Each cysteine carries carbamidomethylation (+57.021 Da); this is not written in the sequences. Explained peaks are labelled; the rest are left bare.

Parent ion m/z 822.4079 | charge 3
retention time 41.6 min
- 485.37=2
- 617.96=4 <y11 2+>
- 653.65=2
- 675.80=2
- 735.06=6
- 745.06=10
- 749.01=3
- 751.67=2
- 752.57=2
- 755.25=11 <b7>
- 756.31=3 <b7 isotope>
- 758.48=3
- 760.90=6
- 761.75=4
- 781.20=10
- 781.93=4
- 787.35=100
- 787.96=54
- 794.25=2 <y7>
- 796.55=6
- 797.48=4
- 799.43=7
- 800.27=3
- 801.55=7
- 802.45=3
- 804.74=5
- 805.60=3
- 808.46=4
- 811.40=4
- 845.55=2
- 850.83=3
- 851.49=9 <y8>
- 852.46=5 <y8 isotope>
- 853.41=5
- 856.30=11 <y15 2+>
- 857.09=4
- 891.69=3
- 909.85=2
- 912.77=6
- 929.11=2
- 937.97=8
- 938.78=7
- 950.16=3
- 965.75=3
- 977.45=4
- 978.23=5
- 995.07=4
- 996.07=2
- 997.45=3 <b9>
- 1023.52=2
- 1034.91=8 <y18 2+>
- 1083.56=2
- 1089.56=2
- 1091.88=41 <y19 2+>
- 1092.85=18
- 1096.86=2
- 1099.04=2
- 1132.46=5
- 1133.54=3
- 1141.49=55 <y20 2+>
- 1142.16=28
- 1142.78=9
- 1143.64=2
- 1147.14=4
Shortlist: {"AIVNDELIEYAHFVGNSYGTPR": "near certain"}
Modifications: none | Molecular formula: C111H165N29O35 | Precursor mass error: -0.2 ppm | Matched intensity: 28% | Cleavages seen: 8 of 21 | Protein match: Guanylate kinase (gmk, Q6MU25) | Protein positions: 64-85 | Observed mass: 2464.202 Da | Order taken from the database: A1-I2, D5-L7, I8-E9, Y10-A11, H12-V14, N16-R22

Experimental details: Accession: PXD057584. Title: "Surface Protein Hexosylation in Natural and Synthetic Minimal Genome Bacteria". Species listed for the study: Mycoplasmoides genitalium G37 and Mycoplasma mycoides subsp. capri str. GM12. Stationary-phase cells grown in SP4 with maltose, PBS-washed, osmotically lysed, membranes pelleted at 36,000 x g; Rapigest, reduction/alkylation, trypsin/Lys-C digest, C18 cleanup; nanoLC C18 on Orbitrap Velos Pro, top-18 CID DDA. Recorded for this sample: strain: JCVI-Syn3A; material: membrane-enriched cell fraction; genotype: synthetic minimal genome; medium: SP4 medium with 3 mg/mL maltose; time: stationary phase; extract: trypsin/Lys-C digest, C18 cleanup. For digestion, trypsin was used. The instrument in this experiment was LTQ Orbitrap Velos Pro. Fragments were measured at unit resolution, so match them within 0.5 m/z.